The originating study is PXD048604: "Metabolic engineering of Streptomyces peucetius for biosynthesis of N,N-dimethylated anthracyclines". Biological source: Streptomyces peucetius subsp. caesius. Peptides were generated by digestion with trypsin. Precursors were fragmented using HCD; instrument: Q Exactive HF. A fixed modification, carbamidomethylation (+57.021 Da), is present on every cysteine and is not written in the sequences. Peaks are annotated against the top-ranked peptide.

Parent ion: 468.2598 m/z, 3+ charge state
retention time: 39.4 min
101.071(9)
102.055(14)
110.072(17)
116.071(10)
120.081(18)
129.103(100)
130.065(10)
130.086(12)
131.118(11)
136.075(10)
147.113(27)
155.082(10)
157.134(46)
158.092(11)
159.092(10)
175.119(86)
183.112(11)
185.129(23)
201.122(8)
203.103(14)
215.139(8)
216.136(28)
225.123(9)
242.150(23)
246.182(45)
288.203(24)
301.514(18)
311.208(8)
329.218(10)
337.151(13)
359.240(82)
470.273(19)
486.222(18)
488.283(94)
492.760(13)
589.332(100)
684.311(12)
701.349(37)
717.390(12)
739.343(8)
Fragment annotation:
589.332 y5
488.283 y4
175.119 y1
359.240 y3
157.134 internal AI-CO
701.349 b6
216.136 b2
288.203 y2
185.129 internal AI
242.150 internal LQ
470.273 y4-H2O
486.222 internal LQED
102.055 imm. E
158.092 y1-NH3
329.218 b3
101.071 imm. Q
215.139 internal LT
311.208 b3-H2O
Peptide: SKLQEDLTEAIR
Estimated confidence: probable
Chemical formula: C59H103N17O22
Bonds covered: 8 of 11
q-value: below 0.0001
Order not fixed by the main ion series: S1-K2, Q4-D6